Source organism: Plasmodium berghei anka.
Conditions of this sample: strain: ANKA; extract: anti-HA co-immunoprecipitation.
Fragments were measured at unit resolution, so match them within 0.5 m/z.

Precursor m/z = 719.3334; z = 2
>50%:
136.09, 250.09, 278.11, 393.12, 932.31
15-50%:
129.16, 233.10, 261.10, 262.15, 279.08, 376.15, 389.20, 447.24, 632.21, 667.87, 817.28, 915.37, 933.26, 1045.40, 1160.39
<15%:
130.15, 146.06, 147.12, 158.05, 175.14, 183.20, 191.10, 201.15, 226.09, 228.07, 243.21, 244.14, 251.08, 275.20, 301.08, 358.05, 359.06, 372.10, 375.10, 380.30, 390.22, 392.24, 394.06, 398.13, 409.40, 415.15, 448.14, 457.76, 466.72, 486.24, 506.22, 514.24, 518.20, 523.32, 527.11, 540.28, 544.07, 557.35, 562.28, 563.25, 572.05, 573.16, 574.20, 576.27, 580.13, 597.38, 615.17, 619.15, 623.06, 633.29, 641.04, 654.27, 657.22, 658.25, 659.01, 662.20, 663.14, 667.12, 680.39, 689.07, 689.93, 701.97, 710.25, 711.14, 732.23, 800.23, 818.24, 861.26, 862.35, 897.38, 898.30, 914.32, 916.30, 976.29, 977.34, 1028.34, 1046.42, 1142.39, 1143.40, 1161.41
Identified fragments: 136.09 is immonium Y, 147.12 is y1, 250.09 is a2, 261.10 is b2-NH3, 275.20 is y2, 278.11 is b2, 375.10 is b3-H2O, 376.15 is b3-NH3, 389.20 is y3, 390.22 is y3 iso1, 393.12 is b3, 394.06 is b3 iso1, 409.40 is y7++, 466.72 is y8++, 506.22 is b4, 518.20 is y4, 523.32 is y9++, 615.17 is y5-NH3, 632.21 is y5, 633.29 is y5 iso1, 662.20 is y11++, 710.25 is p-H2O++, 800.23 is y7-NH3, 817.28 is y7, 818.24 is y7 iso1, 914.32 is y8-H2O, 915.37 is y8-NH3, 916.30 is y8-NH3 iso1, 932.31 is y8, 933.26 is y8 iso1, 1028.34 is y9-NH3, 1045.40 is y9, 1046.42 is y9 iso1, 1142.39 is y10-H2O, 1143.40 is y10-NH3, 1160.39 is y10, 1161.41 is y10 iso1
Possible peptides:
#1 NYDLN(deam)GQNENKK | high
Modifications: deamidation on N5
Theoretical neutral mass: 1436.6532 Da
Error: -0.7 ppm
Bond coverage: 10 of 11